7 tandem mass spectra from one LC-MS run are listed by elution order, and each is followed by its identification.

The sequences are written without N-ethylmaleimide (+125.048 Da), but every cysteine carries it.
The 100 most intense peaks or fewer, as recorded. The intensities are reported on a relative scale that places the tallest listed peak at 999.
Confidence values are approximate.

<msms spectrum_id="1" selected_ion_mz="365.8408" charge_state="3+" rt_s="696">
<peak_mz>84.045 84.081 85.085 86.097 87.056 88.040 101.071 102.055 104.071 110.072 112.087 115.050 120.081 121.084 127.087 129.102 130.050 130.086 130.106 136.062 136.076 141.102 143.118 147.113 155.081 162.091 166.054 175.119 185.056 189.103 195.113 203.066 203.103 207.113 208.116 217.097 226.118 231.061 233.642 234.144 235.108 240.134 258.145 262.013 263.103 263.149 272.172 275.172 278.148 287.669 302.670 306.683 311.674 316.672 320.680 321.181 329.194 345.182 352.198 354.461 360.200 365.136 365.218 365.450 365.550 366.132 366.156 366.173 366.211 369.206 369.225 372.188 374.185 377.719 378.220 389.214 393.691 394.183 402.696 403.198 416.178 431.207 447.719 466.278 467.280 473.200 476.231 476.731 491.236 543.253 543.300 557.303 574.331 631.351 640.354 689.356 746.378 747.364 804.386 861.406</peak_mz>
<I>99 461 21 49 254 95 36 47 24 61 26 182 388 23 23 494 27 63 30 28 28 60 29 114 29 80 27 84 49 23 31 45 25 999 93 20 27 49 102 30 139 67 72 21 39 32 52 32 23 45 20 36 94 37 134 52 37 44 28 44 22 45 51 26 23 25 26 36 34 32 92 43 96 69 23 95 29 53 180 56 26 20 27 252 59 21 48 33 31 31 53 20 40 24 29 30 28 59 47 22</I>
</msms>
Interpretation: SFDDK(gg)NQK - 95%
Explained intensity: 50%
Bond coverage: 6 of 7
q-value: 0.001
Cleavage: one end was not made by the enzyme
What each peak is:
imm. Q-NH3 84.045
imm. K-NH3 84.081
imm. K-NH3 M+1 85.085
imm. N 87.056
imm. D 88.040
imm. Q 101.071
imm. F 120.081
imm. F M+1 121.084
y1-H2O 129.102
y1-NH3 130.086
y1-H2O M+1 130.106
y1 147.113
y3^2 195.113
a2 207.113
a2 M+1 208.116
b2-H2O 217.097
b2 235.108
y2-NH3 258.145
y2 275.172
y3-NH3 372.188
y3 389.214
y6^2 431.207
DDK(gg) internal 473.200
y4 631.351
y5 746.378
y6 861.406

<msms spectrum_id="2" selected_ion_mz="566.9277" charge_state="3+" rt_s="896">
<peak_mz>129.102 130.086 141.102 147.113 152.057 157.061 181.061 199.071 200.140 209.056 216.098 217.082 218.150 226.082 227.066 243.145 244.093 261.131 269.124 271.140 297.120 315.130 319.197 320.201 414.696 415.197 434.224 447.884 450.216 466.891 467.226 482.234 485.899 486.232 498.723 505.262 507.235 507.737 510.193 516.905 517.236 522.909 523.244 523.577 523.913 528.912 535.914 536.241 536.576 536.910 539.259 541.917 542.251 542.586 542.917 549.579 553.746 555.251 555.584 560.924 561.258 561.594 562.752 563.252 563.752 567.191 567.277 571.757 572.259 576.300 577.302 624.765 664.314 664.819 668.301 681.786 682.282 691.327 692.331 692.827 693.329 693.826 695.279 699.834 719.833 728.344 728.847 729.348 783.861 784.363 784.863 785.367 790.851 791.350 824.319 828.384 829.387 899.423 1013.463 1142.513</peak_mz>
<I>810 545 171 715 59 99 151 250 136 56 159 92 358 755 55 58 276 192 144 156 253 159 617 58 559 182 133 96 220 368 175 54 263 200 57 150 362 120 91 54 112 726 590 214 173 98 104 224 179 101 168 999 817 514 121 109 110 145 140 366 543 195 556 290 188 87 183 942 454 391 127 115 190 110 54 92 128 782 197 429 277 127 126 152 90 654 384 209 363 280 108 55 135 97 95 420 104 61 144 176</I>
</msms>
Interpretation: ENAK(gg)ENAHDAADTAK - 99%
Explained intensity: 64%
Bond coverage: 14 of 14
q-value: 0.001
Cleavage: one end was not made by the enzyme
What each peak is:
y1-H2O 129.102
y1-NH3 130.086
y1 147.113
DT-H2O internal 199.071
y2-H2O 200.140
a2 216.098
DT internal 217.082
y2 218.150
b2-H2O 226.082
b2-NH3 227.066
b2 244.093
b3-H2O 297.120
b3 315.130
y3 319.197
y3 M+1 320.201
y8^2 414.696
y8^2 M+1 415.197
y4 434.224
y9^2 450.216
y13^3 485.899
K(gg)EN internal 486.232
y10-NH3^2 498.723
y5 505.262
y10^2 507.235
y10^2 M+1 507.737
y14^3 523.913
b4-H2O 539.259
p-H2O^3 560.924
p-H2O^3 M+1 561.258
p-H2O^3 M+2 561.594
y11-H2O^2 562.752
y11-H2O^2 M+1 563.252
y11-H2O^2 M+2 563.752
y11^2 571.757
y11^2 M+1 572.259
y6 576.300
y6 M+1 577.302
b11-NH3^2 624.765
b5-H2O 668.301
b12-H2O^2 681.786
b12-NH3^2 682.282
y7 691.327
y7 M+1 692.331
y12^2 692.827
y12^2 M+1 693.329
y12^2 M+2 693.826
y13-NH3^2 719.833
y13^2 728.344
y13^2 M+1 728.847
y13^2 M+2 729.348
y8 828.384
y8 M+1 829.387
y9 899.423
y10 1013.463
y11 1142.513

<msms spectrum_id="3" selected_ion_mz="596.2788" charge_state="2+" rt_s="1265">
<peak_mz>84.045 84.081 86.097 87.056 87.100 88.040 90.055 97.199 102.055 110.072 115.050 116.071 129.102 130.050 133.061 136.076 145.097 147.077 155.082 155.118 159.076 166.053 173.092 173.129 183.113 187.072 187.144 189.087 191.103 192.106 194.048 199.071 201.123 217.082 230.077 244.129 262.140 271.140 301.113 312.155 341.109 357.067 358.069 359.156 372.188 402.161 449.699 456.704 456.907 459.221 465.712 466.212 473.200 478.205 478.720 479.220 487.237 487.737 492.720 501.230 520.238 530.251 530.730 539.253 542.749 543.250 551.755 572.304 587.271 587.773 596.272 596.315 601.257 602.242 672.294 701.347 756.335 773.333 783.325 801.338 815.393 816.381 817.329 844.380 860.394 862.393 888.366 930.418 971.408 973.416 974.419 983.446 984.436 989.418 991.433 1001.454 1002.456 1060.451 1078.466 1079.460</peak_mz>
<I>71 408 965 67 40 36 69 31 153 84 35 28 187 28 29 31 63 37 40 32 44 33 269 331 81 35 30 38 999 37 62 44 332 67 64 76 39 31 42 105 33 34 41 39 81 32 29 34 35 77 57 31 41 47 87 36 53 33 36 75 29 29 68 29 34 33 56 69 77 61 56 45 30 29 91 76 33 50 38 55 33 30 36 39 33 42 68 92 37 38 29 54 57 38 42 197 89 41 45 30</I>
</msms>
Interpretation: LSEK(gg)ENDATA - 99%
Explained intensity: 72%
Bond coverage: 9 of 9
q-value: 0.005
Cleavage: one end was not made by the enzyme
What each peak is:
imm. E-H2O 84.045
imm. L/I 86.097
imm. N 87.056
imm. L/I M+1 87.100
imm. D 88.040
y1 90.055
imm. E 102.055
DA-CO internal 159.076
y2-H2O 173.092
a2 173.129
b2-H2O 183.113
DA internal 187.072
SE-CO internal 189.087
y2 191.103
y2 M+1 192.106
SE-H2O internal 199.071
b2 201.123
SE internal 217.082
ND internal 230.077
y3-H2O 244.129
y3 262.140
NDA internal 301.113
b3-H2O 312.155
y4-H2O 359.156
EK(gg) internal 372.188
NDAT internal 402.161
b7-H2O^2 456.704
SEK(gg) internal 459.221
b7^2 465.712
b7^2 M+1 466.212
y5-H2O 473.200
b8-NH3^2 492.720
b8^2 501.230
y9-H2O^2 530.730
b9-H2O^2 542.749
b9-H2O^2 M+1 543.250
b9^2 551.755
b4 572.304
p-H2O^2 587.271
p-H2O^2 M+1 587.773
K(gg)END internal 601.257
y6-H2O 602.242
b5 701.347
b6 815.393
y7-H2O 844.380
y7 862.393
b7 930.418
y8-H2O 973.416
y8-H2O M+1 974.419
b8-H2O 983.446
b8-NH3 984.436
y8 991.433
b8 1001.454
b8 M+1 1002.456
y9-H2O 1060.451
y9 1078.466
y9 M+1 1079.460

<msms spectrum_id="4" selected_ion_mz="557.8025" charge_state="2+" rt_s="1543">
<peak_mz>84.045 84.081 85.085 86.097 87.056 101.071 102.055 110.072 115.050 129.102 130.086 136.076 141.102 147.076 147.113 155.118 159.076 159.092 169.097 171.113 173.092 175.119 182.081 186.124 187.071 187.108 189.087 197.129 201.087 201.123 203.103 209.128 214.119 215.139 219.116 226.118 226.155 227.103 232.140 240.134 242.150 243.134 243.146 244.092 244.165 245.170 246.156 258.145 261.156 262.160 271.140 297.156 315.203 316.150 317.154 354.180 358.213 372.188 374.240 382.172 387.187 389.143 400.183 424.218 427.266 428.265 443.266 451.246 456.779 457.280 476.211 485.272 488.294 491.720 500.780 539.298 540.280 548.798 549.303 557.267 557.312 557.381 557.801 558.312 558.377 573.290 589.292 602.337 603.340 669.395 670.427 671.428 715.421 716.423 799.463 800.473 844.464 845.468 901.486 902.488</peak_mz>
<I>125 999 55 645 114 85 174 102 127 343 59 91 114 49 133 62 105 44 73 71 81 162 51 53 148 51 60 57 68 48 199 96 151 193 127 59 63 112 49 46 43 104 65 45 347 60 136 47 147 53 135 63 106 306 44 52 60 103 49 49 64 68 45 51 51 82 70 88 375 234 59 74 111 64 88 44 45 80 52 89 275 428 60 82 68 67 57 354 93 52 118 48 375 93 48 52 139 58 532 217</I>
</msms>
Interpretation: GGVGELNK(gg)AR - 99%
Explained intensity: 36%
Bond coverage: 8 of 9
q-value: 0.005
Cleavage: one end was not made by the enzyme
What each peak is:
imm. E-H2O 84.045
imm. L/I 86.097
a2 87.056
imm. E 102.055
b2 115.050
y1 175.119
a3 186.124
b3 214.119
a4 243.146
y2 246.156
b4 271.140
y5^2 358.213
a5 372.188
b5-H2O 382.172
b5 400.183
y7^2 451.246
y3 488.294
y8^2 500.780
p-H2O^2 548.798
p-H2O^2 M+1 549.303
p^2 557.801
y4 602.337
y4 M+1 603.340
y5 715.421
y5 M+1 716.423
y6 844.464
y6 M+1 845.468
y7 901.486
y7 M+1 902.488

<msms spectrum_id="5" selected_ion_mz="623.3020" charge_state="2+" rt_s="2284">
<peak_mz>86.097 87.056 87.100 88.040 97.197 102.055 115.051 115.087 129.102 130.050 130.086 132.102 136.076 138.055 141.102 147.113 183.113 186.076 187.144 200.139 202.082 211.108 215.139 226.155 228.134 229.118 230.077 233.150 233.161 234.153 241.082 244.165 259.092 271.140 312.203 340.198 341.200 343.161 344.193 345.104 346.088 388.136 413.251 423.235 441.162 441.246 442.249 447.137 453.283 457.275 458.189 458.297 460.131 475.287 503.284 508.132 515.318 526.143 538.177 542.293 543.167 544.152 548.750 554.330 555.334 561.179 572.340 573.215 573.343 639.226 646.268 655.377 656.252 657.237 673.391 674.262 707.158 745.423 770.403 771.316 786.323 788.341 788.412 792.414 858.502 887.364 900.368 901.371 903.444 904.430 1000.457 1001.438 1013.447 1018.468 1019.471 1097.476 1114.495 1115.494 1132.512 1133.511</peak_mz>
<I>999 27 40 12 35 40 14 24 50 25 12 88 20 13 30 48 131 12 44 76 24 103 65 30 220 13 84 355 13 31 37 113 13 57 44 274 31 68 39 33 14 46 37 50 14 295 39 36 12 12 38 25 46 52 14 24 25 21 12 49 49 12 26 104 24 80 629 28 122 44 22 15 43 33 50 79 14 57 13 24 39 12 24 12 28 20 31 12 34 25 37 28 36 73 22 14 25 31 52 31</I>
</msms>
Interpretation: INDDDTPK(gg)TL - 99%
Explained intensity: 77%
Bond coverage: 9 of 9
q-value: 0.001
Cleavage: one end was not made by the enzyme
What each peak is:
imm. L/I 86.097
imm. N 87.056
imm. L/I M+1 87.100
imm. D 88.040
y1 132.102
a2 200.139
ND-CO internal 202.082
b2-NH3 211.108
y2-H2O 215.139
b2 228.134
ND internal 230.077
y2 233.150
y2 M+1 234.153
PK(gg)-CO internal 312.203
PK(gg) internal 340.198
PK(gg) internal M+1 341.200
b3 343.161
K(gg)T internal 344.193
NDD internal 345.104
DDD internal 346.088
TPK(gg)-H2O internal 423.235
b4-NH3 441.162
TPK(gg) internal 441.246
TPK(gg) internal M+1 442.249
DDDT internal 447.137
y3-H2O 457.275
b4 458.189
NDDD internal 460.131
y3 475.287
TPK(gg)T internal 542.293
b9-H2O^2 548.750
y4-H2O 554.330
y4-H2O M+1 555.334
y4 572.340
b5 573.215
y4 M+1 573.343
a6 646.268
y5-H2O 655.377
b6-H2O 656.252
b6-NH3 657.237
y5 673.391
b6 674.262
y6-H2O 770.403
b7 771.316
y6 788.412
y7 903.444
y8-H2O 1000.457
y8-NH3 1001.438
b8 1013.447
y8 1018.468
y8 M+1 1019.471
b9-NH3 1097.476
b9 1114.495
y9-NH3 1115.494
y9 1132.512
y9 M+1 1133.511

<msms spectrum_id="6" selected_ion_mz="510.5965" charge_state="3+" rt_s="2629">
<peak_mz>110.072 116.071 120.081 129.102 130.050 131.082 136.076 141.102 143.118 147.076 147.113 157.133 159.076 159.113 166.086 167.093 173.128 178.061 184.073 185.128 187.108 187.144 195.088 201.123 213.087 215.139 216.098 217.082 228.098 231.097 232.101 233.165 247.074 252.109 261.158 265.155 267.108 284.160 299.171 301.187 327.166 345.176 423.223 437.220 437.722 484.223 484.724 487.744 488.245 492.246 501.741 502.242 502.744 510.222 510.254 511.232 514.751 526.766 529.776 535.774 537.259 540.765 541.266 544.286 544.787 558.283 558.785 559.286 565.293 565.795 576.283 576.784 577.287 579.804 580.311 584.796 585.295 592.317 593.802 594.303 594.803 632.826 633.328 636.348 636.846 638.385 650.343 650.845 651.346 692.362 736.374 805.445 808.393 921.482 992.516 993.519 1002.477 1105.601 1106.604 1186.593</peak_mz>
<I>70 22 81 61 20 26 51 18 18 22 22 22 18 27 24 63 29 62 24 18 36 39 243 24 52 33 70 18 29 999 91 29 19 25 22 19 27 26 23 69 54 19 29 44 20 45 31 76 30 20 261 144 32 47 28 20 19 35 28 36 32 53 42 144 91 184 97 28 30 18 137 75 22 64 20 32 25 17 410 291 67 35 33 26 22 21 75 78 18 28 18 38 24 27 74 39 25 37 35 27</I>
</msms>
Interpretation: GHGK(gg)LEHEIALPD - 99%
Explained intensity: 57%
Bond coverage: 8 of 12
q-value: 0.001
Cleavage: one end was not made by the enzyme
What each peak is:
imm. H 110.072
IA-CO internal 157.133
a2 167.093
IA internal 185.128
b2 195.088
y2-H2O 213.087
y2 231.097
y2 M+1 232.101
b3 252.109
EH internal 267.108
b7^2 437.220
b7^2 M+1 437.722
b8^2 501.741
b8^2 M+1 502.242
b8^2 M+2 502.744
b9^2 558.283
b9^2 M+1 558.785
b9^2 M+2 559.286
b10-H2O^2 584.796
b10-H2O^2 M+1 585.295
b10^2 593.802
b10^2 M+1 594.303
b10^2 M+2 594.803
b11^2 650.343
b11^2 M+1 650.845
b11^2 M+2 651.346
b6 736.374
b8 1002.477
b10 1186.593

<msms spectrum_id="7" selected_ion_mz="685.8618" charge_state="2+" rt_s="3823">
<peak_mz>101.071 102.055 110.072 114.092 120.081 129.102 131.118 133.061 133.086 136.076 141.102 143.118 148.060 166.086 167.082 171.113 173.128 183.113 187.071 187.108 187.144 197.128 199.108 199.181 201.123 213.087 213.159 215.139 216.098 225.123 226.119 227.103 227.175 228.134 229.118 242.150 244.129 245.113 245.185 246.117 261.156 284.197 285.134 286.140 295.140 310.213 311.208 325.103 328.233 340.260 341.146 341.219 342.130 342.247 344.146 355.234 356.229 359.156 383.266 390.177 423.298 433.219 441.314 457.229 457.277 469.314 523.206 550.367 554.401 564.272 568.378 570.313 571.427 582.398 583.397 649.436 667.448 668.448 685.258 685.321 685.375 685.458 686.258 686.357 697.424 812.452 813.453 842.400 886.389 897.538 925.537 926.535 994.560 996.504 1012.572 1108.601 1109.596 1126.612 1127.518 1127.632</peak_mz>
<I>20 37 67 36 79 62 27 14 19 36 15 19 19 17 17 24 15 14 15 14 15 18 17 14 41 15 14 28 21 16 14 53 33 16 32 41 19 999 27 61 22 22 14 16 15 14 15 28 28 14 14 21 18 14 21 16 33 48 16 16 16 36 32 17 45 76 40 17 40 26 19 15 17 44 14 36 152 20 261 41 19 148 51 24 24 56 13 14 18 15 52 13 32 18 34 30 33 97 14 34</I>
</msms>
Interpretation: K(gg)LLIDDLSNPE - 99%
Explained intensity: 51%
Bond coverage: 9 of 10
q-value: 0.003
Cleavage: one end was not made by the enzyme
What each peak is:
imm. E 102.055
y1 148.060
LS-CO internal 173.128
LS-H2O internal 183.113
LL-CO internal 199.181
LS internal 201.123
y2-H2O 227.103
LL internal 227.175
ID internal 229.118
y2 245.113
y2 M+1 246.117
a2 328.233
LLI internal 340.260
y3-H2O 341.146
y3-NH3 342.130
IDD internal 344.146
b2 356.229
y3 359.156
a3 441.314
LIDD internal 457.229
b3 469.314
a4 554.401
b4 582.398
b4 M+1 583.397
b5 697.424
b6 812.452
b6 M+1 813.453
a7 897.538
b7 925.537
b7 M+1 926.535
b8-H2O 994.560
b8 1012.572
b9-H2O 1108.601
b9-H2O M+1 1109.596
b9 1126.612

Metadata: Taxon: Caenorhabditis elegans. Study of how proteasome loss changes ubiquitinated peptides in young adult Caenorhabditis elegans. Day-5 adult worms were fed control vector RNAi or rpn-6 RNAi, and diGly-modified peptides were enriched and quantified label-free. Worms lysed in urea, trypsin digested, diGly (K-ε-GG) antibody enrichment of Ub-peptides, C18 StageTip cleanup, label-free LC-MS/MS on Q Exactive Plus. Recorded for this sample: material: whole worms; genotype: wild type; time: day 5 of adulthood; extract: diGly (K-ε-GG) peptide enrichment; treatment: rpn-6 RNAi. Digestion of the proteins employed trypsin. Peptides were fragmented with HCD.